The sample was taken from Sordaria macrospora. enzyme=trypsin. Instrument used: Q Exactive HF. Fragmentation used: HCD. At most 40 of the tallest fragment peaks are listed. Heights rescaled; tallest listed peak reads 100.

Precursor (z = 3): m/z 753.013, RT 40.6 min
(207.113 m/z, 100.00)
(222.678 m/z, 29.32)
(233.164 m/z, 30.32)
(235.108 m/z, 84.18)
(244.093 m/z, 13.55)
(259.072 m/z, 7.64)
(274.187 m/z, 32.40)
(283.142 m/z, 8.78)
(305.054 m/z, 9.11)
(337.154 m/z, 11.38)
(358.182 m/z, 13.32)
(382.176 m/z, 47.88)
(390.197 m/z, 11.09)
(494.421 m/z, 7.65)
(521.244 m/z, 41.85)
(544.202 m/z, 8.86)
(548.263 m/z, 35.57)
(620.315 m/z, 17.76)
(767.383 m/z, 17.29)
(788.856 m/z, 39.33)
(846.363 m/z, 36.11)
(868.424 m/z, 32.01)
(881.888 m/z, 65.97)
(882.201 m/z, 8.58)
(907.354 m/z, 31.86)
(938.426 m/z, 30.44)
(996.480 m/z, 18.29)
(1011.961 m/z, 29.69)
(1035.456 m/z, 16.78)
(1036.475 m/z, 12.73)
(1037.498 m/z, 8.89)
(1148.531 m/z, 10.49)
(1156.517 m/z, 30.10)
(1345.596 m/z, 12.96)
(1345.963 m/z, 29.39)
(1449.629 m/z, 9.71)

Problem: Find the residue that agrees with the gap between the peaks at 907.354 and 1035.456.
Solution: The gap amounts to 128.102; the matching residue is lysine (K) at residue mass 128.095.

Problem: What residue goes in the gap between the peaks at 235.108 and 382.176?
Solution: Measured gap 147.068 versus residue mass 147.068: a match to phenylalanine (F).

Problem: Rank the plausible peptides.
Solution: AYFLADGAGNELKDEDSANEK
Assignment confidence: 99%
Alternative assignments: none found

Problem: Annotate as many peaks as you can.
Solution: 390.197 (y3); 548.263 (y5); 907.354 (y8); 1035.456 (y9); 1148.531 (y10); 788.856 (y15²⁺); 846.363 (y16²⁺); 881.888 (y17²⁺); 938.426 (y18²⁺); 1011.961 (y19²⁺); 235.108 (b2); 382.176 (b3); 207.113 (a2); 244.093 (int NE)

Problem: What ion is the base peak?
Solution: The m/z 207.113 peak is a2, meaning the first 2 residues (AY), charge 1+, minus CO.

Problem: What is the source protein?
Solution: NmrA-like domain-containing protein (SMACR_07474, A0A8S8ZJ84), residues 268 to 288.